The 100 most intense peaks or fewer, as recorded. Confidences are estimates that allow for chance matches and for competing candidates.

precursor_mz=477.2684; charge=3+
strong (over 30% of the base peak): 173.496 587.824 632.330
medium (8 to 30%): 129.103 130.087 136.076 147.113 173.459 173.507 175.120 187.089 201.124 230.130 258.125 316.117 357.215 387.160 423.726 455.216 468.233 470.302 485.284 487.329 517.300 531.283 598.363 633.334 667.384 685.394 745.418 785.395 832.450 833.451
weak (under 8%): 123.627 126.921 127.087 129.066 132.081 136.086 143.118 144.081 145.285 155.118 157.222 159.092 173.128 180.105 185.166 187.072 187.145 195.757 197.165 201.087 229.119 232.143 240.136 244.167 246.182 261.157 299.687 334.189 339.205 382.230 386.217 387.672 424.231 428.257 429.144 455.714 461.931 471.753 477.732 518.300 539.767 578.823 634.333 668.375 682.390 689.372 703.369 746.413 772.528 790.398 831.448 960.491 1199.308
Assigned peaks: y1-H2O at 129.103; y1-NH3 at 130.087; y1 at 147.113; b2-H2O at 240.136; y2 at 246.182; b5 2+ at 299.687; internal DAE at 316.117; b6-H2O 2+ at 334.189; b3-H2O at 339.205; b3 at 357.215; y4-H2O at 428.257; b4 at 470.302; y9-H2O 2+ at 471.753; y5 at 517.300; y5 isotope at 518.300; b5 at 598.363; y6 at 632.330; y6 isotope at 633.334; y6 2nd isotope at 634.333; b6-H2O at 667.384; b6-NH3 at 668.375; b6 at 685.394; y7 at 745.418; y8 at 832.450; y8 isotope at 833.451; y9 at 960.491
Peptide: KEVLQSLDAEAVK
How sure: very high
Close rivals: none found
Precursor error: +0.7 ppm
Bonds covered: 8 of 12
Order not fixed by the main ion series: K1-V3, A9-A11

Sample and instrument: The sample material stems from Sus scrofa. Sample details: material: vocal fold; treatment: native (not decellularized). The digesting enzyme was trypsin. Measurements were performed with Orbitrap Fusion as the instrument.